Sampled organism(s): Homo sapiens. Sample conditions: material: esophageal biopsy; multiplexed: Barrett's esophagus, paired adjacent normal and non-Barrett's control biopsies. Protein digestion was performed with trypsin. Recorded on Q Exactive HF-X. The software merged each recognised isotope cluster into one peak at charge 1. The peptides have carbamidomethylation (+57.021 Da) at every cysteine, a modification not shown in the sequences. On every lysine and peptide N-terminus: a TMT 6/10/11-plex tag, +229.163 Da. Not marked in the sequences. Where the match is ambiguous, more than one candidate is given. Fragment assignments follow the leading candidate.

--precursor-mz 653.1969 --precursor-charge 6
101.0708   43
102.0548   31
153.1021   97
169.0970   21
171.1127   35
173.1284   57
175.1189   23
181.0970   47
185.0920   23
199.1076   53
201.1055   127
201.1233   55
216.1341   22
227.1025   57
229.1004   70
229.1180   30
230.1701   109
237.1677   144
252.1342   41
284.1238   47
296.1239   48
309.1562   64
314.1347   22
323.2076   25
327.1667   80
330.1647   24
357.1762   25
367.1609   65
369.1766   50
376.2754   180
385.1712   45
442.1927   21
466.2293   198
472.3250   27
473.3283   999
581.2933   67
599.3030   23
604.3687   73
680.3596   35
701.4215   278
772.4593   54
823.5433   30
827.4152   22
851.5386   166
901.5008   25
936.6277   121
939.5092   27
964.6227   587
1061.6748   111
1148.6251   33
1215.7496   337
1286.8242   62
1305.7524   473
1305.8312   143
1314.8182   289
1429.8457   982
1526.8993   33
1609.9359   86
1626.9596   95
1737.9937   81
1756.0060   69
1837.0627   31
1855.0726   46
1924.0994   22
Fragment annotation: 473.3283 is y2, 1429.8457 is b9, 964.6227 is b4, 1215.7496 is b7, 1314.8182 is b8, 701.4215 is y4, 466.2293 is int PPGVD, 376.2754 is y1, 851.5386 is b3, 237.1677 is y2(2+), 201.1055 is int PM-CO, 936.6277 is a4, 1061.6748 is b5, 230.1701 is intact tag, 1609.9359 is b11-H2O, 1737.9937 is b12-H2O, 327.1667 is int PTQ, 604.3687 is y3, 229.1004 is int PM, 1756.0060 is b12, 309.1562 is int PTQ-H2O, 1286.8242 is a8, 173.1284 is int SL-CO, 227.1025 is int PE, 201.1233 is int SL, 772.4593 is y5, 199.1076 is int PT, 369.1766 is int PGVD, 296.1239 is int DPT-H2O, 181.0970 is int PT-H2O, 284.1238 is int PEG, 1855.0726 is b13, 385.1712 is int PEGT, 101.0708 is immonium Q, 252.1342 is int PPG, 171.1127 is int PT-CO, 1526.8993 is b10, 1837.0627 is b13-H2O, 102.0548 is immonium E, 229.1180 is int VE, 823.5433 is a3, 901.5008 is y6, 330.1647 is int TVE, 185.0920 is int SP, 599.3030 is int PEGTLT, 314.1347 is int DPT, 1924.0994 is b14-H2O, 169.0970 is int AP, 442.1927 is int DPTQ
Sequence: KYTLPPGVDPTQVSSSLSPEGTLTVEAPMPK
Probability: 99%
PTMs: only the fixed ones
Precursor error: +0.3 ppm
Intensity explained: 84%
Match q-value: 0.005
Protein: Heat shock protein beta-1 (HSPB1, P04792)
Residues: 141-171